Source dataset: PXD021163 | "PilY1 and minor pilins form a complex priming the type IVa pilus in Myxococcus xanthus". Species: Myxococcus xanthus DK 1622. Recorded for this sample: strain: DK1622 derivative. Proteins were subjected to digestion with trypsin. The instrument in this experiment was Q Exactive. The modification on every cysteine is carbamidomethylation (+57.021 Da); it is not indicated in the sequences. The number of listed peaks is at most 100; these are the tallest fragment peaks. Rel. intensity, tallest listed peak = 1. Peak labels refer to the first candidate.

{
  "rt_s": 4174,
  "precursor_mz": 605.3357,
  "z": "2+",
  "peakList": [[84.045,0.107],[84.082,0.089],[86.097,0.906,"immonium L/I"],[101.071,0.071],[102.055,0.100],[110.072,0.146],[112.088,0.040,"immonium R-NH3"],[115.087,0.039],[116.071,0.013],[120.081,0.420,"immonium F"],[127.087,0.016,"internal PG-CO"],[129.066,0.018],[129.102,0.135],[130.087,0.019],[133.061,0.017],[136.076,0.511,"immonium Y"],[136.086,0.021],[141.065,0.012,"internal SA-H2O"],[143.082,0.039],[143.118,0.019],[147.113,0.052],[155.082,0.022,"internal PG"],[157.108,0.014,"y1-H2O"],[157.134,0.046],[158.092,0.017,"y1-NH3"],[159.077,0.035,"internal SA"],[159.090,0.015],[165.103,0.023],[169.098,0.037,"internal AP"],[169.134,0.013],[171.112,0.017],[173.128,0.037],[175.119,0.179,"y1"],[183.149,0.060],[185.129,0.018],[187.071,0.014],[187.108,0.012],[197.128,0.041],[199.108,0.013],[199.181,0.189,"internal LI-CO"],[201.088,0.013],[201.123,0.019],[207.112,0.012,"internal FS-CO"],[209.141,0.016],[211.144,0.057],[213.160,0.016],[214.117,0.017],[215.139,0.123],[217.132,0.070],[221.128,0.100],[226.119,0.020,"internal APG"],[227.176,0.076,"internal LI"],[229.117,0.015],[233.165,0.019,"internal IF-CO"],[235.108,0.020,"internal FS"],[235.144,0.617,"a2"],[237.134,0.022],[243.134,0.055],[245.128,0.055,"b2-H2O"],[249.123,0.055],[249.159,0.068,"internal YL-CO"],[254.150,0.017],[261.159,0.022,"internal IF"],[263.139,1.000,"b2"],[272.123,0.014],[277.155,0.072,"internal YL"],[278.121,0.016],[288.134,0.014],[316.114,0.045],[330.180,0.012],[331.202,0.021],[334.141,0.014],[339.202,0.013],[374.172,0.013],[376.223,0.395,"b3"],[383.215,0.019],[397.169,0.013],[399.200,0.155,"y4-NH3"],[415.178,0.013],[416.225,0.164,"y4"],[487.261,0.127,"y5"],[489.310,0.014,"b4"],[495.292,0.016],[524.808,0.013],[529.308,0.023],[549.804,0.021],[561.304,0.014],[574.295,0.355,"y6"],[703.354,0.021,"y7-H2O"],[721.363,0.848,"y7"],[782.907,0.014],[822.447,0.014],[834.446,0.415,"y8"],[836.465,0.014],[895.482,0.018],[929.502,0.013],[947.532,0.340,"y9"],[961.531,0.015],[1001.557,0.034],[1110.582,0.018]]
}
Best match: VYLIFSAPGSR
Estimated confidence: 0.99
Mods: none
Molecular formula: C57H88N14O15
Calculated mass: 1208.6554 Da
Error: +1.2 ppm
Stretches of unproven order: V1-Y2, P8-S10